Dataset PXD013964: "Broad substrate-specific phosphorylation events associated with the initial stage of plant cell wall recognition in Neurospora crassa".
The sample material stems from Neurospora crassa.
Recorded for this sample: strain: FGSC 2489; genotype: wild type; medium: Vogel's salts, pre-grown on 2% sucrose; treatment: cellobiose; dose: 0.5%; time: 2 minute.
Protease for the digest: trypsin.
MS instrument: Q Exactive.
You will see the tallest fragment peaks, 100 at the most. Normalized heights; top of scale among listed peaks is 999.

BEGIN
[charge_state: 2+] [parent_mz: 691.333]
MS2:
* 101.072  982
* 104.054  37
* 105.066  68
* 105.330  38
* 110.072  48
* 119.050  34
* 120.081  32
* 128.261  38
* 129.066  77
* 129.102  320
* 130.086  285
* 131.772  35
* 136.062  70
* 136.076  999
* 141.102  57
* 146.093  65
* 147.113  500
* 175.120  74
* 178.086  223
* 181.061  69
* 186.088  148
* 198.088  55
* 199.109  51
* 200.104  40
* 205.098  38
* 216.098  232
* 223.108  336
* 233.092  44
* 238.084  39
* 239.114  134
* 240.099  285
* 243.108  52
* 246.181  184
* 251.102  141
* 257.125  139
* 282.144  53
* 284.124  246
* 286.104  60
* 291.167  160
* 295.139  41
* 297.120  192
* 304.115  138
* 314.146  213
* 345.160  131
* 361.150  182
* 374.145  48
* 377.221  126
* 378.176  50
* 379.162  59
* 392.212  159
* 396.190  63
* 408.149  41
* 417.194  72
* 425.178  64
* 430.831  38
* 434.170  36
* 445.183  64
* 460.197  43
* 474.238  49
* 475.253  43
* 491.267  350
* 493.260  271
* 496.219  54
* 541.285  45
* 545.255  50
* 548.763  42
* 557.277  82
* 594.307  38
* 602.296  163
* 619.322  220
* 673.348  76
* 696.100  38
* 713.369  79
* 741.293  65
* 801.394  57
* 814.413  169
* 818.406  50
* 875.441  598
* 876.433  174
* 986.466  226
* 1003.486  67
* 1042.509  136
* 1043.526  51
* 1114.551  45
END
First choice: YSQQGQAQNMVK, confident
Molecular formula: C57H92N18O20S | Theoretical neutral mass: 1380.6456 Da | Protein: Nucleolar GTP-binding protein 2 (NCU04166, Q1K6P4) | Location: 585-596 | Taxon: Neurospora crassa | Observed mass: 1380.651 Da
Ions assigned: 136.076 immonium Y, 101.072 immonium Q, 875.441 y8, 147.113 y1, 491.267 y4, 223.108 a2, 129.102 y1-18, 130.086 y1-17, 216.098 int(SQ), 986.466 y9-17, 619.322 y5, 314.146 int(QQG), 246.181 y2, 361.150 b3-18, 602.296 y5-17, 186.088 int(QG), 251.102 b2, 257.125 int(QQ), 345.160 int(NMV), 377.221 y3, 1003.486 y9, 445.183 int(AQNM), 379.162 b3, 801.394 y7-17, 198.088 int(SQ-18), 243.108 int(QN), 818.406 y7, 474.238 y4-17, 233.092 b2-18, 200.104 int(QA), 104.054 immonium M